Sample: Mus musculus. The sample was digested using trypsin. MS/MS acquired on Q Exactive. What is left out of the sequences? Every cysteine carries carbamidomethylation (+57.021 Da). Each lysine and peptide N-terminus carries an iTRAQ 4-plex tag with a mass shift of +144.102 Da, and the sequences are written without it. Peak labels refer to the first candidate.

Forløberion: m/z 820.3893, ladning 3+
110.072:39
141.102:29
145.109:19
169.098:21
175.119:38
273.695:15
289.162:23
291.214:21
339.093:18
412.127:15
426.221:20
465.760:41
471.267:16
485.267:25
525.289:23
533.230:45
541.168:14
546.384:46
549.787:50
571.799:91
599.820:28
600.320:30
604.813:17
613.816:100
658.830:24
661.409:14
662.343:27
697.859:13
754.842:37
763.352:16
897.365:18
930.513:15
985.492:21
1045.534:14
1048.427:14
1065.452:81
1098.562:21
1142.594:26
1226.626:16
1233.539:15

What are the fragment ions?
- y1+ +R, 175.119
- y2+ +N, 289.162
- y3+ +H, 426.221
- y4+ +V, 525.289
- y6+ +Y[Phospho]E, 897.365
- y8+ +PA, 1065.452
- y8++, 533.230
- y10+ +PA, 1233.539
- b7++, 485.267
- b8+ +E, 1098.562
- b8++, 549.787
- b9+ +Q, 1226.626
- b9++, 613.816
- b10++ +P, 662.343
- b11++ +A, 697.859
- y8-NH3+, 1048.427
- b9-H2O++, 604.813
- int. PA-CO, 141.102
- int. PA, 169.098
- int. PAY[Phospho], 412.127
- int. PAY[Phospho]E, 541.168
- H immonium, 110.072
- whole tag, 145.109

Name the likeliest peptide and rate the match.
TSTLRHEEQPAPAY[Phospho]EVHNR (very high)

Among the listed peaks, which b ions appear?
b7, b8, b9, b10 and b11.